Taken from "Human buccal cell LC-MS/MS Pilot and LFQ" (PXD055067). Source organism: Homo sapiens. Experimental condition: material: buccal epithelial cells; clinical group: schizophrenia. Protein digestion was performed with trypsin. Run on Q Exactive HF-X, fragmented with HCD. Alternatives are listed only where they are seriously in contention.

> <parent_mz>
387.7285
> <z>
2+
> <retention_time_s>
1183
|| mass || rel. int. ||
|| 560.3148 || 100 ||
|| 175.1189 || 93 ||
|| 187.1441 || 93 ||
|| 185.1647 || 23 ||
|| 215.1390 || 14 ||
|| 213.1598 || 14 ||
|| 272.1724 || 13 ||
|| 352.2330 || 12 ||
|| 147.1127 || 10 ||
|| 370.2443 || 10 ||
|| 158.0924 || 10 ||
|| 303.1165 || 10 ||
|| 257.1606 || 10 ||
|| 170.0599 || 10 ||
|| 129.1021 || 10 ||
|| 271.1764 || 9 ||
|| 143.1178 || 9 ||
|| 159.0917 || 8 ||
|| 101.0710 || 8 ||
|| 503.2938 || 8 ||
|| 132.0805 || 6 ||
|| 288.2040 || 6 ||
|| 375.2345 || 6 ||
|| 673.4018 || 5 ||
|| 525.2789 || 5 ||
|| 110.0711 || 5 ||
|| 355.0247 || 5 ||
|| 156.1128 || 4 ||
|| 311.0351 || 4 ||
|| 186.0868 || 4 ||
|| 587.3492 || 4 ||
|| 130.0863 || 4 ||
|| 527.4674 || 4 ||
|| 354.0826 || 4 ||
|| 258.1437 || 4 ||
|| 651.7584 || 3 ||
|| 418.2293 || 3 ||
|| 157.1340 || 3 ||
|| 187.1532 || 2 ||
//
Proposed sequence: TLGQSLR
Probability correct: 99%
Mods: none; Formula: C32H59N11O11; Share of listed intensity explained: 64%; Bond coverage: 6 of 6
Peak identities: 175.1189: y1, 288.2040: y2, 375.2345: y3, 503.2938: y4, 560.3148: y5, 673.4018: y6, 215.1390: b2, 158.0924: y1-NH3, 271.1764: y2-NH3, 187.1441: a2, 186.0868: internal GQ, 101.0710: immonium Q